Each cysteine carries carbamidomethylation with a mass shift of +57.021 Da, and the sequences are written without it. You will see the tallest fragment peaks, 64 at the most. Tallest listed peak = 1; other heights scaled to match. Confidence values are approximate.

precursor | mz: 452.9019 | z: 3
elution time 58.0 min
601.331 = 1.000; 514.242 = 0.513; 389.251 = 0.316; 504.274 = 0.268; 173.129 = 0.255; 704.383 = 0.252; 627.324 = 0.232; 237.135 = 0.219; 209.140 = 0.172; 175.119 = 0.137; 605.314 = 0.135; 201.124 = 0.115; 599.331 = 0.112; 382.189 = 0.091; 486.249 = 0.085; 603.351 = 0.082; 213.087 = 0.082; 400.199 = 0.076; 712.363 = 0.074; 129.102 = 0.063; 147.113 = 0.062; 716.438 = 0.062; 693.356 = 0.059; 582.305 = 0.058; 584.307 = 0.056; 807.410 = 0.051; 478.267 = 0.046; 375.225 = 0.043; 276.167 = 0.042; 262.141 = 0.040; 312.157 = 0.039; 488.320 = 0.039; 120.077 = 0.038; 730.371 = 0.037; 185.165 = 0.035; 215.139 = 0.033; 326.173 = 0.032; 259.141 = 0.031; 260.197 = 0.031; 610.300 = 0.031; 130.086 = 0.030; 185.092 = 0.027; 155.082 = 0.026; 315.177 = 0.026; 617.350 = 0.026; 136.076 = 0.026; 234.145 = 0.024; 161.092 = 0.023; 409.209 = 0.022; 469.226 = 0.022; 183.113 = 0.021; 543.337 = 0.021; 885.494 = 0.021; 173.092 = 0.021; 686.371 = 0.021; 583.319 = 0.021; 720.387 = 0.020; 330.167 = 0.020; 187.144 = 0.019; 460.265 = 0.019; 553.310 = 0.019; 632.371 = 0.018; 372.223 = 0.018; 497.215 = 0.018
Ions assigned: y5 = 601.331 | b4 = 514.242 | y3 = 389.251 | y4 = 504.274 | b5 = 627.324 | b2 = 237.135 | a2 = 209.140 | y1 = 175.119 | a5 = 599.331 | b3-H2O = 382.189 | a4 = 486.249 | int. PD = 213.087 | b3 = 400.199 | y6-H2O = 712.363 | y5-NH3 = 584.307 | y2 = 276.167 | int. DLT-H2O = 312.157 | y6 = 730.371 | int. LT = 215.139 | int. PDL = 326.173 | y2-NH3 = 259.141 | b5-NH3 = 610.300 | int. PD-CO = 185.092 | imm(Y) = 136.076 | y5-H2O = 583.319 | int. DLT = 330.167 | int. LT-CO = 187.144 | y3-NH3 = 372.223 | b4-NH3 = 497.215
Sequence: HVYNIEPDLTR (high)
Calculated mass: 1355.6834 Da
Share of listed intensity explained: 67%
Bonds covered: 9 of 10
Protein match: Peptidase M20 dimerisation domain-containing protein (g.19009, A0A1B6G8F7)
Neutral mass: 1355.684 Da

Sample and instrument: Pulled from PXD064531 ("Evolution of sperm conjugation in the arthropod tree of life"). Digested with trypsin. The mass spectrometer used for acquisition was Orbitrap Fusion Lumos.